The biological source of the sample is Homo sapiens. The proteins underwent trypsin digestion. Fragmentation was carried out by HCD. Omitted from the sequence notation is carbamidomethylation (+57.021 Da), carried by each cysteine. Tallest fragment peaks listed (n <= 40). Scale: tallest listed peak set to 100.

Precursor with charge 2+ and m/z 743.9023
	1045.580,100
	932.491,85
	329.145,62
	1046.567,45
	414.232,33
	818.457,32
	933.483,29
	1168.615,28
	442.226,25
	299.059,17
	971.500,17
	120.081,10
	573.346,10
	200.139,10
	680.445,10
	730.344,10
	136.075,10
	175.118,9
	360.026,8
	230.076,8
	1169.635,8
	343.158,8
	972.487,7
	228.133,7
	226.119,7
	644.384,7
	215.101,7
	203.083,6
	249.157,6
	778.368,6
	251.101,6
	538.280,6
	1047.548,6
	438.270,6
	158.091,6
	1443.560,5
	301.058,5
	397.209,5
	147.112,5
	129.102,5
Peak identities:
y1 +R	175.118
y4 +WVI	573.346
y5 +A	644.384
y7 +SS	818.457
y8 +N	932.491
y9 +I	1045.580
b2 +VD	215.101
b3 +N	329.145
b4 +I	442.226
y1-NH3	158.091
b5-NH3	538.280
a4	414.232
internal NI-CO	200.139
internal NI	228.133
internal DN	230.076
internal DNI	343.158
Best match: VDNIINSSAWVIR 99%
Chemical formula: C66H107N19O20 | Monoisotopic mass: 1485.7940 Da | Species: Homo sapiens | Observed mass: 1485.790 Da